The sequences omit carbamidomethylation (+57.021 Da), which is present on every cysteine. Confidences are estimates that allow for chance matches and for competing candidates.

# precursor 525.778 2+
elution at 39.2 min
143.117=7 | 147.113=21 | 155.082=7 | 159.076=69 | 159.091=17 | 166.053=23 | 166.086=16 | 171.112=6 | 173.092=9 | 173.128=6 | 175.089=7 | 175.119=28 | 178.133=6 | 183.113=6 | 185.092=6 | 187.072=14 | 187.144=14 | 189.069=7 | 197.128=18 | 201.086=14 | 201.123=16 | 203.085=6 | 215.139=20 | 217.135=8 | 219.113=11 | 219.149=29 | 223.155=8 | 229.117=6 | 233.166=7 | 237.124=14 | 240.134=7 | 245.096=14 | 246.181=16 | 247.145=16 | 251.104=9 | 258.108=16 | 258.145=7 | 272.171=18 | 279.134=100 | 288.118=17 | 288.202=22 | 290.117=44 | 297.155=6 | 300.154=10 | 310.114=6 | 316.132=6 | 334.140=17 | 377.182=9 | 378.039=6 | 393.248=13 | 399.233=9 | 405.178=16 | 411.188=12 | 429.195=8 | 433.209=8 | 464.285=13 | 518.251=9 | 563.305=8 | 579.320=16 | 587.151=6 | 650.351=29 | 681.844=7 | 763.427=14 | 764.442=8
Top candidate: SAELADAFVK (99%)
Modifications: none | Elemental formula: C47H75N11O16 | Monoisotopic mass: 1049.5393 Da | Backbone bonds with an ion: 7 of 9 | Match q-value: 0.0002 | Protein match: La protein (MMYC01_203680, A0A175W6L2) | Protein positions: 239-248 | Specificity: one end was not made by the enzyme
Peak labels:
143.117=7 (n/a) | 147.113=21 (y(1)) | 155.082=7 (n/a) | 159.076=69 (b(2)) | 159.091=17 (n/a) | 166.053=23 (n/a) | 166.086=16 (n/a) | 171.112=6 (n/a) | 173.092=9 (n/a) | 173.128=6 (n/a) | 175.089=7 (n/a) | 175.119=28 (n/a) | 178.133=6 (n/a) | 183.113=6 (n/a) | 185.092=6 (n/a) | 187.072=14 (n/a) | 187.144=14 (n/a) | 189.069=7 (n/a) | 197.128=18 (n/a) | 201.086=14 (n/a) | 201.123=16 (n/a) | 203.085=6 (n/a) | 215.139=20 (n/a) | 217.135=8 (n/a) | 219.113=11 (n/a) | 219.149=29 (n/a) | 223.155=8 (n/a) | 229.117=6 (n/a) | 233.166=7 (n/a) | 237.124=14 (n/a) | 240.134=7 (n/a) | 245.096=14 (n/a) | 246.181=16 (y(2)) | 247.145=16 (n/a) | 251.104=9 (n/a) | 258.108=16 (internal-ADA) | 258.145=7 (n/a) | 272.171=18 (n/a) | 279.134=100 (n/a) | 288.118=17 (b(3)) | 288.202=22 (n/a) | 290.117=44 (n/a) | 297.155=6 (n/a) | 300.154=10 (internal-LAD) | 310.114=6 (n/a) | 316.132=6 (n/a) | 334.140=17 (internal-DAF) | 377.182=9 (n/a) | 378.039=6 (n/a) | 393.248=13 (y(3)) | 399.233=9 (n/a) | 405.178=16 (internal-ADAF) | 411.188=12 (n/a) | 429.195=8 (internal-ELAD) | 433.209=8 (internal-DAFV) | 464.285=13 (y(4)) | 518.251=9 (n/a) | 563.305=8 (n/a) | 579.320=16 (n/a) | 587.151=6 (n/a) | 650.351=29 (y(6)) | 681.844=7 (n/a) | 763.427=14 (y(7)) | 764.442=8 (n/a)

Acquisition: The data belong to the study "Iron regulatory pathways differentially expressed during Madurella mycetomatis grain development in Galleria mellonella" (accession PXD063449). The sample originates from Madurella mycetomatis. Sample conditions: strain: MM55; material: mycelia; treatment: iron limitation; time: 7 days; medium: iron-deplete yeast nitrogen base with glucose and glutamine, pH 6.5; extract: SDS lysate, FASP tryptic digest. Protease: trypsin. The instrument in this experiment was Q Exactive; ions were fragmented by HCD.